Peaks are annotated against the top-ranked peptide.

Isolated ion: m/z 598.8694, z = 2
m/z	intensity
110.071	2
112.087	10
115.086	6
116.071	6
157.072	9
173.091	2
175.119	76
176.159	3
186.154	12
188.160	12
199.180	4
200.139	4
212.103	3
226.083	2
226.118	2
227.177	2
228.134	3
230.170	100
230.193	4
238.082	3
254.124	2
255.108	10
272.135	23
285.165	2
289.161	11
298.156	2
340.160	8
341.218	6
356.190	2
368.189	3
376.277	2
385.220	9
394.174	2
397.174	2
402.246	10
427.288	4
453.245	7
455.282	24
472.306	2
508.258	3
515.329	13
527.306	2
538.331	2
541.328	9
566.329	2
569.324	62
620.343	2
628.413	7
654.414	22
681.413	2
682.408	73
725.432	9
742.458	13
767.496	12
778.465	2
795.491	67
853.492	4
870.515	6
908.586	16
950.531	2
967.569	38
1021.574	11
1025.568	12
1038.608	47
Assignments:
175.12	y1 +R
289.16	y2 +N
402.25	y3 +I
515.33	y4 +L
628.41	y5 +L
742.46	y6 +N
870.52	y7 +Q
455.28	b2 +[TMT6plex]-PQ
569.32	b3 +N
682.41	b4 +L
795.49	b5 +L
272.14	y2-NH3
385.22	y3-NH3
725.43	y6-NH3
853.49	y7-NH3
778.47	b5-NH3
427.29	a2
541.33	a3
654.41	a4
767.50	a5
199.18	int. LL-CO
200.14	int. NL-CO
227.18	int. LL
228.13	int. NL
341.22	int. NLL
356.19	int. QNL
112.09	immonium R-NH3
230.17	intact tag
Ranked matches: {"[TMT6plex]-PQNLLINR": "99%"}
Calculated monoisotopic mass: 1195.7240 Da
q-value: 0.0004
Observed mass: 1195.724 Da

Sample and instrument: Origin (species): Homo sapiens. Recorded for this sample: material: lysate mix of HEK293, K-562, HepG2 cells and placenta; method: kinobeads pull-down, TMT labelled. Proteolysis was carried out with trypsin.